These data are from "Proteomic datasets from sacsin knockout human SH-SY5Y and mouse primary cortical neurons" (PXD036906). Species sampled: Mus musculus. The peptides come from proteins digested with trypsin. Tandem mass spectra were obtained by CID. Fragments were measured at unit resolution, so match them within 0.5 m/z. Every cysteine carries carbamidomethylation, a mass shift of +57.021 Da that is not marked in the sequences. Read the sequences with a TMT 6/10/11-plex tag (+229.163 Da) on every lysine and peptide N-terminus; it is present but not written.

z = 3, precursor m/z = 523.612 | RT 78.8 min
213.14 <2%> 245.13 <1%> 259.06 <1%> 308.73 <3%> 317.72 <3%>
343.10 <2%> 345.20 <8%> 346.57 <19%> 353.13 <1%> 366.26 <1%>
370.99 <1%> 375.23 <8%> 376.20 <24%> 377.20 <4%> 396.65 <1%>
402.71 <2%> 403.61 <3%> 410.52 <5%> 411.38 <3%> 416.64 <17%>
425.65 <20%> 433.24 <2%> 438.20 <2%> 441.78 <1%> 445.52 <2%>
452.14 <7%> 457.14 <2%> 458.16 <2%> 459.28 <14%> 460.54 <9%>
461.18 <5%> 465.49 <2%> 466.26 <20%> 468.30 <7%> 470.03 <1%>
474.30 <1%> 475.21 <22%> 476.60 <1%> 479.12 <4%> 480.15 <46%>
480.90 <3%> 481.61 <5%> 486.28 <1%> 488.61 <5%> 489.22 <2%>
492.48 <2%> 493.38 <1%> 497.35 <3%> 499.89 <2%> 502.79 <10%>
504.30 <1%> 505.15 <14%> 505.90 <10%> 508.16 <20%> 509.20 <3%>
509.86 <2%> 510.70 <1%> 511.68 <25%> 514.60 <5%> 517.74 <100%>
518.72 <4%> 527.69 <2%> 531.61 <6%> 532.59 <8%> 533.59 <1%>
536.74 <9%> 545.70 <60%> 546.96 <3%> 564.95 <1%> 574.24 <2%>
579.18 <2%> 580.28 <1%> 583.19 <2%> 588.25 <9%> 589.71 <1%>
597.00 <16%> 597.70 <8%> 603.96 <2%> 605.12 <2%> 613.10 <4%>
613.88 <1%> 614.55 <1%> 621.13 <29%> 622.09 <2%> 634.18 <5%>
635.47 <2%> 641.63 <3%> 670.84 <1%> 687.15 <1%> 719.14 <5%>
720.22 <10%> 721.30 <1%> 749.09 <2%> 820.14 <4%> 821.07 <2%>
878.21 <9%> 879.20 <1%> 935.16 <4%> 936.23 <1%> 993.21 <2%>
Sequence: LDFNTDEEK
Reliability: 0.99
Also possible: none found
Modified residues: only the fixed ones; Molecular formula: C63[13C]8H111N13[15N]2O24; Calculated monoisotopic mass: 1567.8135 Da; Cleavages seen: 5 of 8; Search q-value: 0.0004; Precursor neutral mass: 1567.814 Da; Residues the ladder does not order: L1-N4
Identified fragments: y1 at 376.20 | y2 at 505.15 | y4^2+ at 375.23 | y5^2+ at 425.65 | b6^2+ at 468.30 | b6-H2O^2+ at 459.28 | b8-H2O^2+ or b3-NH3 at 588.25 | precursor-H2O^3+ at 517.74 | y1 iso1 at 377.20